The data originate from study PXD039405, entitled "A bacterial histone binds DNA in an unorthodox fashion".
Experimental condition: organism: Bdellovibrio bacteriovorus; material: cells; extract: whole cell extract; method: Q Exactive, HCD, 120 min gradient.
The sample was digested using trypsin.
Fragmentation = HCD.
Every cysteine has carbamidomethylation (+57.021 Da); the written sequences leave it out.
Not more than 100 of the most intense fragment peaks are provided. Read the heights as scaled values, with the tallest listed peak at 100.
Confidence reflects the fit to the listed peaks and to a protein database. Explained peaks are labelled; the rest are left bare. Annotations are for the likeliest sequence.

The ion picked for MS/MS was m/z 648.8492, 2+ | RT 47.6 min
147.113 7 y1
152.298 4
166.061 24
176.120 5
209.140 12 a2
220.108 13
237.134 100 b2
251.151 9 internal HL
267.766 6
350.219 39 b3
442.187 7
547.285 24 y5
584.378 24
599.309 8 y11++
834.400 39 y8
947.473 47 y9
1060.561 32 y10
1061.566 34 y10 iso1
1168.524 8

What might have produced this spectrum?
VHLITADNTNAK - 99%

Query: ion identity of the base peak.
The peak at m/z 237.134 is b2: the first 2 residues (VH), charge 1+.

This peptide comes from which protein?
Uncharacterized protein (B9G79_05575, A0A1Z3N6H8, Bdellovibrio bacteriovorus), residues 136 to 147.

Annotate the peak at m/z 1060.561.
What appears at m/z 1060.561 is y10, namely the last 10 residues (LITADNTNAK), charge 1+.

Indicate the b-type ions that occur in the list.
b2 and b3.